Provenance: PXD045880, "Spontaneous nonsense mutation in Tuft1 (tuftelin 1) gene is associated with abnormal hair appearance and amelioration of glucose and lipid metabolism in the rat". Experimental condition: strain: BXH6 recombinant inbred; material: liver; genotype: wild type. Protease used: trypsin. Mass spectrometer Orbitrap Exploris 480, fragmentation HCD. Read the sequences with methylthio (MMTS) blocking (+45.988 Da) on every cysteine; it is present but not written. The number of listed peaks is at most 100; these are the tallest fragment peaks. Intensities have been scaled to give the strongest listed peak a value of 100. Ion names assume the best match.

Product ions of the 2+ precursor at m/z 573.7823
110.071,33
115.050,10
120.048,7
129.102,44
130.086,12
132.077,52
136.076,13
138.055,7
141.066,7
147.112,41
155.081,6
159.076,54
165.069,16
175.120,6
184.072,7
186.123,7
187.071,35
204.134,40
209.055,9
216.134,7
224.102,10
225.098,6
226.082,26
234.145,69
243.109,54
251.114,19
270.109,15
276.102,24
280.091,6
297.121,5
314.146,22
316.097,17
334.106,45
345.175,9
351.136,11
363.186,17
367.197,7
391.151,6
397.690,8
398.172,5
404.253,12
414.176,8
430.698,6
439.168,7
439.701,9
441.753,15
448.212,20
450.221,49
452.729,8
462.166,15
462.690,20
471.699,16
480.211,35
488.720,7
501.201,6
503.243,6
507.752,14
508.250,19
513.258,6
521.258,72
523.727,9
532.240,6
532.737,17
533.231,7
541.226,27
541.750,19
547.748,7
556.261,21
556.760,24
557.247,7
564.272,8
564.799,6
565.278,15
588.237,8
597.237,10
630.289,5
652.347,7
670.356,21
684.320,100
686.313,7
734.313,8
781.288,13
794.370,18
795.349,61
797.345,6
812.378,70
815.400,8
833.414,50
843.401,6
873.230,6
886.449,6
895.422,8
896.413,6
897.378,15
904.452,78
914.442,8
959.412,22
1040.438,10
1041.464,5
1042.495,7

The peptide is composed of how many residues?
Peptide length = 10 residues.

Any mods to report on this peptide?
The answer is no.

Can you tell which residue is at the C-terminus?
Lysine, i.e. K.

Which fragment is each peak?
{"147.11": "y1 +K", "204.13": "y2 +G", "404.25": "y4 +SL", "670.36": "y6 +EH", "833.41": "y7 +Y", "904.45": "y8 +A", "452.73": "y8(2+)", "243.11": "b2 +NQ", "314.15": "b3 +A", "129.10": "y1-H2O", "130.09": "y1-NH3", "186.12": "y2-H2O", "652.35": "y6-H2O", "815.40": "y7-H2O", "886.45": "y8-H2O", "507.75": "y9-H2O(2+)", "508.25": "y9-NH3(2+)", "225.10": "b2-H2O", "226.08": "b2-NH3", "297.12": "b3-NH3", "588.24": "b5-H2O", "110.07": "imm H", "136.08": "imm Y"}

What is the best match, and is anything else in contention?
NQAYEHSLGK (confident, 99%)
Another precursor seems to contribute: DAM[Oxidation]QYASESK/2 at m/z 573.24, with b2 187.07, y2 234.15, b3 334.11, y3 363.19, y4 450.22, b4 462.17, y5 521.26, y6 684.32, y7 812.38, y8 959.41